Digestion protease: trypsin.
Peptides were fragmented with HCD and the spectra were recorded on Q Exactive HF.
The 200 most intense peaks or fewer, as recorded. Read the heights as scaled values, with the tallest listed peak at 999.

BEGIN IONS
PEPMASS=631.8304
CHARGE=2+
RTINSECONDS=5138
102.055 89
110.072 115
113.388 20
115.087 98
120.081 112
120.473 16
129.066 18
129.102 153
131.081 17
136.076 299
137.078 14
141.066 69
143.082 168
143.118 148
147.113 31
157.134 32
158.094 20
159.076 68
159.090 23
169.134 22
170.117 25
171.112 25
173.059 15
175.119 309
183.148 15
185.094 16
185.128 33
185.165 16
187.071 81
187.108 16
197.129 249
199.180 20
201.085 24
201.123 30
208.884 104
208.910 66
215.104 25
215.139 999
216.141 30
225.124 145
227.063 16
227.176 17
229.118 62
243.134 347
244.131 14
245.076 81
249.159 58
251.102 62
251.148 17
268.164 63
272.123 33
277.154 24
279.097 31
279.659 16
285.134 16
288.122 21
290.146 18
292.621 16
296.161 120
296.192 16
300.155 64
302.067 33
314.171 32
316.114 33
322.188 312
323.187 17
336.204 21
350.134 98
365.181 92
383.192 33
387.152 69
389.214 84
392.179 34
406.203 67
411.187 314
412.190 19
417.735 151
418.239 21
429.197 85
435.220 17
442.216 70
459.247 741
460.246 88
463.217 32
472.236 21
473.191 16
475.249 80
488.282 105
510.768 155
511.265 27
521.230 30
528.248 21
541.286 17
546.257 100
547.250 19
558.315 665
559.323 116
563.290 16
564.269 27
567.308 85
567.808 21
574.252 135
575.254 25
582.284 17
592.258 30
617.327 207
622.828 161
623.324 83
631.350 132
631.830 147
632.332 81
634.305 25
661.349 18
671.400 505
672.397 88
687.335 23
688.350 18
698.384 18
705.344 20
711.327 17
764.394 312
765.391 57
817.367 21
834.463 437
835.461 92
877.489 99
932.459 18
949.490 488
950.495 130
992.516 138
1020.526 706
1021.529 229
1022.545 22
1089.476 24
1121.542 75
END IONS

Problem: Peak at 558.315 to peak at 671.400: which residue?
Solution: For a gap of 113.085, the match is leucine or isoleucine (L/I), with residue mass 113.084.

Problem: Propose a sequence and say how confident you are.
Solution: ELADYLVHFR
Estimated confidence: very strong

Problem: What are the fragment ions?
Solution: 102.055 = a1; 110.072 = imm. H; 120.081 = imm. F; 136.076 = imm. Y; 137.078 = imm. Y M+1; 157.134 = int(LA-CO); 158.094 = y1-NH3; 159.076 = int(AD-CO); 175.119 = y1; 185.128 = int(LA); 187.071 = int(AD); 215.139 = a2; 216.141 = a2 M+1; 225.124 = b2-H2O; 243.134 = b2; 249.159 = int(YL-CO); 251.102 = int(DY-CO); 277.154 = int(YL); 279.097 = int(DY); 285.134 = int(HF); 296.161 = b3-H2O; 300.155 = int(LAD); 314.171 = b3; 322.188 = y2; 336.204 = y5++; 350.134 = int(ADY); 392.179 = int(DYL); 411.187 = b4-H2O; 412.190 = b4-H2O M+1; 417.735 = y6++; 418.239 = y6++ M+1; 429.197 = b4; 442.216 = y3-NH3; 459.247 = y3; 460.246 = y3 M+1; 463.217 = int(LADY); 475.249 = y7++; 510.768 = y8++; 511.265 = y8++ M+1; 541.286 = y4-NH3; 558.315 = y4; 559.323 = y4 M+1; 564.269 = a5; 567.308 = y9++; 567.808 = y9++ M+1; 574.252 = b5-H2O; 575.254 = b5-H2O M+1; 592.258 = b5; 622.828 = parent-H2O++; 623.324 = parent-H2O++ M+1; 631.830 = parent++; 632.332 = parent++ M+1; 671.400 = y5; 687.335 = b6-H2O; 705.344 = b6; 834.463 = y6; 835.461 = y6 M+1; 932.459 = y7-NH3; 949.490 = y7; 950.495 = y7 M+1; 1020.526 = y8; 1021.529 = y8 M+1

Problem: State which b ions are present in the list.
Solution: b2, b3, b4, b5 and b6.

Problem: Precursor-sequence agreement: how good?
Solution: The calculated m/z comes out at 631.8300, for an error of +0.6 ppm.

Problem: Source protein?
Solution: AT3g61540/F2A19_140 (F2A19.140, Q9M314), residues 177 to 186; the same sequence is also encoded elsewhere (other genes: 5).